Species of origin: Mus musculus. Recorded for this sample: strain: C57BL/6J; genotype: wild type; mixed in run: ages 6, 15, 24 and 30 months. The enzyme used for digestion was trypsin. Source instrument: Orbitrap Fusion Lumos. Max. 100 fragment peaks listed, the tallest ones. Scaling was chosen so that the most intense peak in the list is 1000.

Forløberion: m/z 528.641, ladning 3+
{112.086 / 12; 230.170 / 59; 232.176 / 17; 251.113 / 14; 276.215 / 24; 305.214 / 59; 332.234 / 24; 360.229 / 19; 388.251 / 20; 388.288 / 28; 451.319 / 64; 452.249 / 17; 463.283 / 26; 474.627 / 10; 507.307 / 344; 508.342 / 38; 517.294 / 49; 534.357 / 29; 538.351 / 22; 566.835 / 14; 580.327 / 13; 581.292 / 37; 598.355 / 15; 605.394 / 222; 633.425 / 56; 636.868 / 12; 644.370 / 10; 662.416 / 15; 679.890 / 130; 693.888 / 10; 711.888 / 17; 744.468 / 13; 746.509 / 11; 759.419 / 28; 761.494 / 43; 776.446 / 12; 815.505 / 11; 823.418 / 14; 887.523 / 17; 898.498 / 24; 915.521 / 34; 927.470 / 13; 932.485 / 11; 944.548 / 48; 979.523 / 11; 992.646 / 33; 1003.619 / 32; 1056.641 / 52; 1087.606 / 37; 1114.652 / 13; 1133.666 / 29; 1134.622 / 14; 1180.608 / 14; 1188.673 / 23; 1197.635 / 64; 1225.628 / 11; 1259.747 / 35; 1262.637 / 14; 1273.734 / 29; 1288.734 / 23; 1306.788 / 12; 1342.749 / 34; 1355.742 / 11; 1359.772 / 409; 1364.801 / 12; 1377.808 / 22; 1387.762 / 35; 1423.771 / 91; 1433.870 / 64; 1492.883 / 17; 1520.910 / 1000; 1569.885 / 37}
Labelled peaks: {"R-NH3 immonium": 112.086, "intact tag": 305.214, "y1": 451.319, "b1": 452.249, "p-CH4SO(3+)": 507.307, "y2": 508.342, "b2-CH4SO": 517.294, "y7(2+)": 566.835, "b2": 581.292, "y3": 605.394, "y4-NH3": 744.468, "b4-CH4SO": 759.419, "y4": 761.494, "b4": 823.418, "b5-CH4SO": 915.521, "b5": 979.523, "y6": 1003.619, "y7-H2O": 1114.652}
ID: [+304.2071]-M[+15.9949]ELERPGK[+304.2071] [0.90]
Modifications: a TMTpro tag on the N-terminus, oxidation on M1 and a TMTpro tag on K8 | Matched intensity: 27% | Cleavages seen: 6 of 7 | Order not shown by the fragments: L3-E4